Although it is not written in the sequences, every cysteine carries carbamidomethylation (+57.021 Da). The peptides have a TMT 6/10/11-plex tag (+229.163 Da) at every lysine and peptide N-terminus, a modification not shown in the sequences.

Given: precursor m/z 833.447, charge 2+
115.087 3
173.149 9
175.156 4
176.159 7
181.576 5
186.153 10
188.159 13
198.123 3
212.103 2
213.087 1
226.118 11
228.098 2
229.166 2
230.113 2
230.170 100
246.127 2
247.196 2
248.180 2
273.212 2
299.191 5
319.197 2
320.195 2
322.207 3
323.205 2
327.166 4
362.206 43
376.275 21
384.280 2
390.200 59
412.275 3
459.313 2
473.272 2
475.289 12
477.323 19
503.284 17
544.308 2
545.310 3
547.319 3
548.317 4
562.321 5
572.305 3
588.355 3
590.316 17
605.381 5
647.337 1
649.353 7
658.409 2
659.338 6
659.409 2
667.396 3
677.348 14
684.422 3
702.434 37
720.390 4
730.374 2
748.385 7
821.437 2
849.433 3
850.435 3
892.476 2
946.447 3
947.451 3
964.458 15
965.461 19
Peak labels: y_1 376.275; y_2 477.323; y_3 605.381; y_4 702.434; b_1 390.200; b_2 503.284; b_3 590.316; b_4 677.348; b_5 748.385; b_6 849.433; b_7 964.458; y_2-H2O 459.313; y_3-NH3 588.355; y_4-H2O 684.422; b_3-H2O 572.305; b_4-H2O 659.338; b_5-H2O 730.374; b_7-H2O 946.447; a_1 362.206; a_2 475.289; a_3 562.321; a_4 649.353; a_5 720.390; a_6 821.437; int. PQ-CO 198.123; int. QT-H2O 212.103; int. DP 213.087; int. PQ 226.118; int. QT 230.113; int. PQT 327.166; intact tag 230.170; b_7-H2O 13C 947.451
Best candidate: CLSSATDPQTK, almost certain
Mods: only the fixed ones | Molecular formula: C64[13C]8H122N16[15N]2O24S | Explained intensity: 78% | Protein: Protein transport protein Sec31A (Sec31a, Q3UPL0) | Neutral mass: 1664.879 Da | Order not shown by the fragments: none

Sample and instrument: Biological source: Mus musculus. Conditions of this sample: strain: C57BL/6J background; material: hippocampus; time: postnatal day 20; extract: total proteome (phospho-enrichment flow-through), high-pH reversed-phase fraction; tmt mix: 5 control and 5 Ndr1/2 double knockout hippocampi; fraction: high-pH fraction 4. Enzymatic digestion was performed using trypsin. The mass spectrometer used was Orbitrap Eclipse, with HCD as the fragmentation method.